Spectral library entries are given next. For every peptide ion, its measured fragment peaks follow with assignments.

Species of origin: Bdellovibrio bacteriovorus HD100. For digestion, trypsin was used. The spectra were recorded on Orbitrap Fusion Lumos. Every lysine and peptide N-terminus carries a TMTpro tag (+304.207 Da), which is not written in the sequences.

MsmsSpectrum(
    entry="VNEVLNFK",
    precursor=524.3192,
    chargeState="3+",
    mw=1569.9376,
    data=[(120.081, 8, "imm F"), (226.816, 25), (226.832, 8), (228.134, 4, "internal LN"), (230.170, 4), (234.123, 3), (243.380, 3), (299.697, 3, "y2++"), (305.214, 9, "cleaved tag"), (315.674, 4), (324.188, 3), (339.692, 3), (342.205, 4), (376.286, 3, "a1"), (388.289, 5), (404.283, 18, "b1"), (450.315, 2), (451.319, 46, "y1"), (482.781, 4), (508.342, 4), (518.325, 30, "b2"), (534.323, 3), (539.321, 4), (564.404, 3), (565.409, 4), (598.388, 30, "y2"), (608.372, 2), (619.371, 14, "a3"), (646.367, 6), (647.367, 100, "b3"), (695.403, 13, "y3-NH3"), (712.428, 20, "y3"), (718.441, 5, "a4"), (723.398, 2), (746.436, 42, "b4"), (751.491, 2), (808.485, 6, "y4-NH3"), (825.513, 5, "y4"), (859.521, 7, "b5"), (973.566, 2, "b6")]
)
How sure: 99%

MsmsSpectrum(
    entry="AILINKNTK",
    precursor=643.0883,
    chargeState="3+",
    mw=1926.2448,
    data=[(226.822, 30), (230.170, 15), (233.179, 11), (305.214, 15, "cleaved tag"), (323.225, 7), (348.256, 6, "a1"), (376.251, 26, "b1"), (388.287, 8), (451.320, 22, "y1"), (489.335, 24, "b2"), (552.366, 12, "y2"), (564.406, 4), (602.418, 21, "b3"), (606.883, 10, "y5++"), (631.426, 7, "b6++"), (637.419, 9, "precursor-NH3+++"), (663.421, 9, "y6++"), (666.408, 14, "y3"), (702.422, 4), (715.500, 12, "b4"), (719.965, 6, "y7++"), (738.972, 4, "b8++"), (776.509, 6, "y8++"), (848.041, 8), (875.050, 14), (883.062, 8), (883.561, 100), (885.566, 40), (886.569, 55), (1051.621, 5), (1212.755, 7, "y5"), (1277.789, 6), (1390.869, 4), (1533.946, 6), (1587.956, 8), (1599.978, 4), (1604.979, 44), (1613.000, 24), (1617.008, 37), (1633.972, 5)]
)
How sure: 99%

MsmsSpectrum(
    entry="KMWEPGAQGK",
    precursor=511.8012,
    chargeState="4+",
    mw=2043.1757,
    data=[(136.075, 46), (226.164, 2, "y1++"), (226.815, 4), (230.170, 4), (231.061, 3), (233.180, 3), (235.144, 3), (251.102, 5), (254.674, 2, "y2++"), (305.214, 6, "cleaved tag"), (309.699, 2), (353.190, 2), (369.261, 3, "b1++"), (376.251, 7), (388.287, 3), (434.287, 2), (434.782, 7, "b2++"), (450.317, 3), (451.319, 100, "y1"), (491.278, 34), (508.341, 14, "y2"), (527.820, 7, "b3++"), (550.388, 38), (578.346, 5), (590.346, 17), (592.342, 18, "b4++"), (619.371, 4, "y3-NH3"), (636.398, 3, "y3"), (669.379, 7, "b6++"), (687.362, 2), (688.362, 3), (689.369, 4), (689.871, 4), (690.372, 6), (705.373, 15), (713.450, 3), (802.387, 2), (820.400, 81), (955.466, 3), (983.463, 12)]
)
How sure: 99%

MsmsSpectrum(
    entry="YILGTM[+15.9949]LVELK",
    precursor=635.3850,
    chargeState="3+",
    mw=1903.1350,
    data=[(110.071, 33), (120.081, 40), (226.822, 69), (230.170, 16), (251.121, 7), (272.175, 5), (305.216, 9, "cleaved tag"), (330.677, 27), (344.674, 73), (388.289, 7), (404.211, 14), (417.755, 17), (418.207, 20), (418.709, 27), (451.319, 96, "y1"), (484.730, 8), (491.274, 14), (522.356, 83), (541.242, 22), (541.743, 72), (542.242, 100), (551.282, 66), (581.360, 21, "b2"), (613.791, 10), (621.286, 16), (660.347, 9), (688.341, 40), (693.442, 18, "y3"), (694.447, 21, "b3"), (751.469, 11, "b4"), (773.414, 7), (792.514, 5, "y4"), (821.519, 7), (834.506, 11, "b5-H2O"), (852.516, 7, "b5"), (937.557, 7), (962.491, 5), (999.553, 10, "b6"), (1082.486, 5), (1083.478, 8)]
)
How sure: 99%

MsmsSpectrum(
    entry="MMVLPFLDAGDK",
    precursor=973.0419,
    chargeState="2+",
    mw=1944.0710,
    data=[(210.115, 4), (226.822, 100), (233.181, 4), (305.215, 6, "cleaved tag"), (318.505, 4), (376.251, 4), (415.082, 4), (418.297, 8), (436.255, 9, "b1"), (451.319, 18, "y1"), (477.053, 4), (477.092, 4), (477.262, 4), (567.295, 13, "b2"), (638.364, 5, "a3"), (666.364, 29, "b3"), (694.404, 9, "y4"), (745.398, 7), (751.454, 6, "a4"), (773.443, 4), (779.445, 32, "b4"), (788.482, 5), (802.503, 6), (809.434, 6, "y5"), (941.023, 33), (969.959, 4), (1029.892, 5), (1092.560, 6), (1093.580, 6), (1156.102, 5), (1166.628, 22, "y8"), (1279.716, 8, "y9"), (1463.745, 8), (1494.764, 5, "b11"), (1719.924, 6), (1720.910, 12), (1787.954, 7)]
)
How sure: 99%

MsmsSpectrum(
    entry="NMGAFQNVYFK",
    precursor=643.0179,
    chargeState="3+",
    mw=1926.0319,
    data=[(120.081, 31, "imm F"), (136.075, 10, "imm Y"), (226.083, 4), (226.822, 26), (230.170, 4), (243.109, 6, "internal QN"), (276.134, 13, "internal FQ"), (283.144, 3), (304.163, 9), (305.214, 5, "cleaved tag"), (323.225, 3), (339.682, 5), (373.150, 6), (390.176, 5, "internal FQN"), (413.216, 5), (419.257, 10, "b1"), (451.319, 37, "y1"), (476.755, 7), (525.754, 3), (534.269, 6), (550.295, 8, "b2"), (583.375, 4), (583.801, 10), (598.388, 50, "y2"), (605.322, 5), (607.320, 27, "b3"), (650.361, 14, "a4"), (677.353, 6), (678.356, 100, "b4"), (745.491, 3), (761.451, 47, "y3"), (797.428, 7, "a5"), (825.424, 34, "b5"), (883.529, 6), (885.535, 3), (886.536, 10), (953.481, 11, "b6"), (974.566, 3, "y5"), (1067.524, 14, "b7"), (1604.905, 3)]
)
How sure: 99%